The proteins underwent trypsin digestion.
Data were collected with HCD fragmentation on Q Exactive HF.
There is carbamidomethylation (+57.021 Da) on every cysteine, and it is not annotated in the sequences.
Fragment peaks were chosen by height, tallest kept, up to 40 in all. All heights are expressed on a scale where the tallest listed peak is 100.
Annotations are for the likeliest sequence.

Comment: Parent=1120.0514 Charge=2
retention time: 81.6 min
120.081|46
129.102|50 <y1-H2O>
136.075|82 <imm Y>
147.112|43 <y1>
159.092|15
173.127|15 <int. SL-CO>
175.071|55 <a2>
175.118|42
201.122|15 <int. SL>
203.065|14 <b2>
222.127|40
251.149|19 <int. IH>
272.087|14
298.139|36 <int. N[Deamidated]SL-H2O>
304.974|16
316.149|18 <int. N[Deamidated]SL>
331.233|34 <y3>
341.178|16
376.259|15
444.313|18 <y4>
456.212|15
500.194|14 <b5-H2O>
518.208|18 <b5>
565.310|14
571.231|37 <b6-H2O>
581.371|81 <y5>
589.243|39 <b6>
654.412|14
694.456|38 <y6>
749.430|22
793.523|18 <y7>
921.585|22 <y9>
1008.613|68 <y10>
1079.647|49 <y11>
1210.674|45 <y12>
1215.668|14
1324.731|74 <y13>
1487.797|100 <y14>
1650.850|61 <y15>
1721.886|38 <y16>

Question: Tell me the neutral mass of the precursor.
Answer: Neutral mass = 2 × (m/z − 1.00728) = 2238.088 Da.

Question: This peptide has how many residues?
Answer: It has 21 residues.

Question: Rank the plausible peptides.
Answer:
1. DSN[Deamidated]SLAYYNMASGAVIHLALK (confidence 95%)

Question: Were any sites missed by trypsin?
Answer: No missed sites.

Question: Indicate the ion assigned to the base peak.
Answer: Identity of m/z 1487.797: y14 - the last 14 residues (YNMASGAVIHLALK), charge 1+.

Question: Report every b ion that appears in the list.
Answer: b2, b5 and b6.